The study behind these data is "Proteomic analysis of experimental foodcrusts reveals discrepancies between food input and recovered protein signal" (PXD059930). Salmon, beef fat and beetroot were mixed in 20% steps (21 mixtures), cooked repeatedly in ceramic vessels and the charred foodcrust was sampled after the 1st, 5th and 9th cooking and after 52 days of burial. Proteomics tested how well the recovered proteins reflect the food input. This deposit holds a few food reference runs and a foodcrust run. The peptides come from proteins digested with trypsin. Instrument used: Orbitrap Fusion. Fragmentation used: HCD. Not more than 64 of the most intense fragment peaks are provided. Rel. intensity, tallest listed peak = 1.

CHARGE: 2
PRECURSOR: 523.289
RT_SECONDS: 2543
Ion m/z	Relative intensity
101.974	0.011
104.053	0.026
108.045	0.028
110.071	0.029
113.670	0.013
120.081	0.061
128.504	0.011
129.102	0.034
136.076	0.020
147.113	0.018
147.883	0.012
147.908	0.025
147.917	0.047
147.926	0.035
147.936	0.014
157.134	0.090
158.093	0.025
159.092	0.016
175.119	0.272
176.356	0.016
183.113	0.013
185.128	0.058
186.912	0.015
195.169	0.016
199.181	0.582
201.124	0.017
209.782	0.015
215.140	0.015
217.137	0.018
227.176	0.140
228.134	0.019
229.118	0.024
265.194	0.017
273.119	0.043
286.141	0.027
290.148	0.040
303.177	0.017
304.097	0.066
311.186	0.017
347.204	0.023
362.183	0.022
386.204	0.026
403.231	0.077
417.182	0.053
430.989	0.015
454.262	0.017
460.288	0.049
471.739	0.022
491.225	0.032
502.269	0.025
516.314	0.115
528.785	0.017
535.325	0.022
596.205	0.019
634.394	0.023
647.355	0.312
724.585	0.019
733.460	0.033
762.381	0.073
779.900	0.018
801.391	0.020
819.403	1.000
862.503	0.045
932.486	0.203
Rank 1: LLGDMLLDR
Match confidence: 99%
Other possibilities: nothing close
Molecular formula: C45H80N12O14S | Monoisotopic mass: 1044.5638 Da | Explained intensity: 74% | Cleavages seen: 8 of 8 | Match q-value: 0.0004 | Protein: MO25-like protein At5g47540 (BVRB_8g184840, A0A0J8BW11) | Position in protein: 233-241 | Taxon: Beta vulgaris | Measured neutral mass: 1044.563 Da
What each peak is: 175.12 is y1, 290.15 is y2, 403.23 is y3, 516.31 is y4, 647.36 is y5, 762.38 is y6, 819.40 is y7, 932.49 is y8, 227.18 is b2, 158.09 is y1-NH3, 273.12 is y2-NH3, 386.20 is y3-NH3, 801.39 is y7-H2O, 199.18 is a2, 201.12 is internal-LD-CO, 229.12 is internal-LD, 286.14 is internal-LGD, 304.10 is internal-GDM, 417.18 is internal-LGDM, 104.05 is immonium M